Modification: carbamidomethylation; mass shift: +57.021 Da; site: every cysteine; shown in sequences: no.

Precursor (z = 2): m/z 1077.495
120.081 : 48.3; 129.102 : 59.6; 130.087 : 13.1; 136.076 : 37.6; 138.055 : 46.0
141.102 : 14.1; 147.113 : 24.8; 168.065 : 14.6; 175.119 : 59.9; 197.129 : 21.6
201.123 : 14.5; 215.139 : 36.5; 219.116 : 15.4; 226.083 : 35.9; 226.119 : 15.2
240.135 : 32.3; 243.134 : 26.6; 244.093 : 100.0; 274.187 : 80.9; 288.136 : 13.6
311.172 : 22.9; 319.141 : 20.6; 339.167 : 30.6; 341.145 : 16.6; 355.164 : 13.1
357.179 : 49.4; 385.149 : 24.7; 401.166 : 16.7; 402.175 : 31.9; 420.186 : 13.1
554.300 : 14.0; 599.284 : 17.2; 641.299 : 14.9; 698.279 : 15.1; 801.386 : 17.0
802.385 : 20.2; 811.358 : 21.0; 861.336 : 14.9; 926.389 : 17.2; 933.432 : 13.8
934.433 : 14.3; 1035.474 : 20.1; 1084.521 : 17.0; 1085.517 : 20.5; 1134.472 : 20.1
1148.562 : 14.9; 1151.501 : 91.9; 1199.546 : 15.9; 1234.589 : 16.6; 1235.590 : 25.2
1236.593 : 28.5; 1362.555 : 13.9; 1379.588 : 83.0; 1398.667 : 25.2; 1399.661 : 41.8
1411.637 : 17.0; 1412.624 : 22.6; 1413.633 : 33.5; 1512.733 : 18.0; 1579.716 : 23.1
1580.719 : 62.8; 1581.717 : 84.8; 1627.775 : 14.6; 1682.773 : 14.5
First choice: LENGFTIPMPQDENNYSGK
How sure: high
Monoisotopic mass: 2152.9735 Da | Intensity explained: 34% | Bonds covered: 7 of 18 | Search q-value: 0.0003 | Protein match: HicB family protein (TDE_0481, Q73QG2) | Location: 62-80 | Organism: Treponema denticola
Fragment assignments:
- 147.11: y1
- 811.36: y7
- 926.39: y8
- 1151.50: y10
- 1379.59: y12
- 243.13: b2
- 357.18: b3
- 129.10: y1-H2O
- 130.09: y1-NH3
- 1134.47: y10-NH3
- 1362.56: y12-NH3
- 339.17: b3-H2O
- 215.14: a2
- 319.14: internal NGF
- 341.15: internal PQD
- 420.19: internal NGFT
- 698.28: internal PMPQDE
- 120.08: immonium F
- 136.08: immonium Y

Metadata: Derived from Treponema denticola ATCC 35405. Label-free proteomics of Treponema denticola outer membrane vesicles and cellular fractions to localise outer membrane proteins and lipoproteins. Whole cell samples are compared with other fractions across replicates. Conditions of this sample: strain: ATCC 35405. Protease used: trypsin. Fragmentation: HCD; instrument: Q Exactive.